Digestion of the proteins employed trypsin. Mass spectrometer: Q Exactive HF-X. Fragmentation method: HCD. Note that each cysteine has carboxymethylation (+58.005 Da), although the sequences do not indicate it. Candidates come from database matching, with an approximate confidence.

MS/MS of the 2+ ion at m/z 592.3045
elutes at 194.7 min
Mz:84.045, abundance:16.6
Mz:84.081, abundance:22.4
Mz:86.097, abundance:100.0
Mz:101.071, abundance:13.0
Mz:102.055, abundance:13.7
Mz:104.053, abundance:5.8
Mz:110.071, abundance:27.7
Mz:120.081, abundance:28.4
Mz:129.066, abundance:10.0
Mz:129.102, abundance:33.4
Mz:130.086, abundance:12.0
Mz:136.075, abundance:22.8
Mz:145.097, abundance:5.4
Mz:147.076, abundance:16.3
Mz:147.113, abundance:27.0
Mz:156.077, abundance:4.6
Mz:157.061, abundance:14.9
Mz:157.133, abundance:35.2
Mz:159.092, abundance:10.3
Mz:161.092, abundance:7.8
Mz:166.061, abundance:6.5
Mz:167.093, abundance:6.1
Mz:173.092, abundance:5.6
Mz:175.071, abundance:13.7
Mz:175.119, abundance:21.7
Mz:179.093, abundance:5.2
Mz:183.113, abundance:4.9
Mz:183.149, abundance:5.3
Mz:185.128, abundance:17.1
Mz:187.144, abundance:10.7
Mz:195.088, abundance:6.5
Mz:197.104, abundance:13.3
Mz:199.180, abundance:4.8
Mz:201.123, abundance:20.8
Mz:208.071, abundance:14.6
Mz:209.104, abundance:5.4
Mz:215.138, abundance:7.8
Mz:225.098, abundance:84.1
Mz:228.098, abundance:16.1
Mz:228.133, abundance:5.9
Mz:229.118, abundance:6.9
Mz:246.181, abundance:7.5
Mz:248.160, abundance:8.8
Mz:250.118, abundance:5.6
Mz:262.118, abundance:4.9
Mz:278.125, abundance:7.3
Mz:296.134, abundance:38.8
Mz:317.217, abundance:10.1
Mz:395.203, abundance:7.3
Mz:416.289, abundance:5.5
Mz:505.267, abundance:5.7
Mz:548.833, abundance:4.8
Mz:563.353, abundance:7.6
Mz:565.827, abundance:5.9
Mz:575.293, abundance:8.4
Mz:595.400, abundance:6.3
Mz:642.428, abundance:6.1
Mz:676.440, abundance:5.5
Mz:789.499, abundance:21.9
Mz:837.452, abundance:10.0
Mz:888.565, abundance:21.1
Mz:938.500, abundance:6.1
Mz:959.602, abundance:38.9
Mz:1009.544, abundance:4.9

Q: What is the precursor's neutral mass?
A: By the relation M = (m/z − 1.00728) × 2, M is 1182.594 Da.

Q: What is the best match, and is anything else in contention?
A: SSATCLFVAVK, probability 0.99

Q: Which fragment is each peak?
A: imm K-NH3 (84.081), imm L/I (86.097), imm F (120.081), y1-H2O (129.102), y1-NH3 (130.086), a2 (147.076), y1 (147.113), b2-H2O (157.061), b2 (175.071), b3-H2O (228.098), y2 (246.181), y3 (317.217), y4 (416.289), y9^2 (505.267), y5 (563.353), y6 (676.440), y7 (837.452), y8 (938.500), y9 (1009.544)
Probably mixed in: SHAVFQIILR, 2+, precursor 592.35. Ions: y1 (175.119), b2 (225.098), b3 (296.134), b4 (395.203), y5 (642.428), y6 (789.499), y7 (888.565), y8 (959.602)